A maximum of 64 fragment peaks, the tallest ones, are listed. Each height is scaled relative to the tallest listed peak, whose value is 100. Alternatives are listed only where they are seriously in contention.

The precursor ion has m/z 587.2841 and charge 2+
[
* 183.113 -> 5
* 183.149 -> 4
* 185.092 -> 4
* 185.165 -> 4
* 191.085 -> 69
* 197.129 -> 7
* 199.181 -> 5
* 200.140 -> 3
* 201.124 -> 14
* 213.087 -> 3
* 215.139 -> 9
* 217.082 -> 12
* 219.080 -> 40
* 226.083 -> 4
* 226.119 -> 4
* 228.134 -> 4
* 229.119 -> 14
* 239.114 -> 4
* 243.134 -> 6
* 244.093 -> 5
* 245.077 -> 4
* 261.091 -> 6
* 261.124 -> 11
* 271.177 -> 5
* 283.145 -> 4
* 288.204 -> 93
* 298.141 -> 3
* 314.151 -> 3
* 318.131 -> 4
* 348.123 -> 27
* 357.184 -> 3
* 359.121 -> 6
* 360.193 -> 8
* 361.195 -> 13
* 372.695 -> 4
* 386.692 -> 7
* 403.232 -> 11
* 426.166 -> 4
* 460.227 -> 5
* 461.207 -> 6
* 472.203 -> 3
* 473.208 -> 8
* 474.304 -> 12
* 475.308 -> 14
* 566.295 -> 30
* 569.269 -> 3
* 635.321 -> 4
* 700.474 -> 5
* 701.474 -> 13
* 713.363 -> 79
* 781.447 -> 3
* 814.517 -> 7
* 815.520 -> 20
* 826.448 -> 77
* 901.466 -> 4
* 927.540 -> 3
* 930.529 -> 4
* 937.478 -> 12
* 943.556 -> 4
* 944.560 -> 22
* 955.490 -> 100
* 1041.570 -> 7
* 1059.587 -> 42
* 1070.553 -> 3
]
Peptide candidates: {"SMELFYDIR": "confident"}
Modified residues: none
Elemental formula: C53H80N12O16S
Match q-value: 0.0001
Protein match: Nucleoporin NUP192 (NUP192, P47054)
Protein positions: 337-345
Taxon: Saccharomyces cerevisiae
Measured neutral mass: 1172.554 Da
Peak assignments:
[
* 183.113 -> 5 (?)
* 183.149 -> 4 (?)
* 185.092 -> 4 (?)
* 185.165 -> 4 (?)
* 191.085 -> 69 (a2)
* 197.129 -> 7 (?)
* 199.181 -> 5 (?)
* 200.140 -> 3 (?)
* 201.124 -> 14 (internal-DI-CO)
* 213.087 -> 3 (?)
* 215.139 -> 9 (internal-EL-CO)
* 217.082 -> 12 (?)
* 219.080 -> 40 (b2)
* 226.083 -> 4 (?)
* 226.119 -> 4 (?)
* 228.134 -> 4 (?)
* 229.119 -> 14 (internal-DI)
* 239.114 -> 4 (?)
* 243.134 -> 6 (internal-EL)
* 244.093 -> 5 (?)
* 245.077 -> 4 (?)
* 261.091 -> 6 (internal-ME)
* 261.124 -> 11 (?)
* 271.177 -> 5 (y2-NH3)
* 283.145 -> 4 (?)
* 288.204 -> 93 (y2)
* 298.141 -> 3 (?)
* 314.151 -> 3 (?)
* 318.131 -> 4 (?)
* 348.123 -> 27 (b3)
* 357.184 -> 3 (y5++)
* 359.121 -> 6 (?)
* 360.193 -> 8 (?)
* 361.195 -> 13 (?)
* 372.695 -> 4 (?)
* 386.692 -> 7 (?)
* 403.232 -> 11 (y3)
* 426.166 -> 4 (internal-FYD)
* 460.227 -> 5 (?)
* 461.207 -> 6 (b4)
* 472.203 -> 3 (?)
* 473.208 -> 8 (?)
* 474.304 -> 12 (?)
* 475.308 -> 14 (?)
* 566.295 -> 30 (y4)
* 569.269 -> 3 (?)
* 635.321 -> 4 (?)
* 700.474 -> 5 (?)
* 701.474 -> 13 (?)
* 713.363 -> 79 (y5)
* 781.447 -> 3 (?)
* 814.517 -> 7 (?)
* 815.520 -> 20 (?)
* 826.448 -> 77 (y6)
* 901.466 -> 4 (?)
* 927.540 -> 3 (?)
* 930.529 -> 4 (?)
* 937.478 -> 12 (y7-H2O)
* 943.556 -> 4 (?)
* 944.560 -> 22 (?)
* 955.490 -> 100 (y7)
* 1041.570 -> 7 (?)
* 1059.587 -> 42 (?)
* 1070.553 -> 3 (?)
]

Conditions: The biological source of the sample is Saccharomyces cerevisiae. Sample conditions: material: affinity pull-down eluate. Protein digestion was performed with trypsin. Run on Orbitrap Fusion Lumos. Fragments with a clear isotope pattern were recalculated as singly charged ions.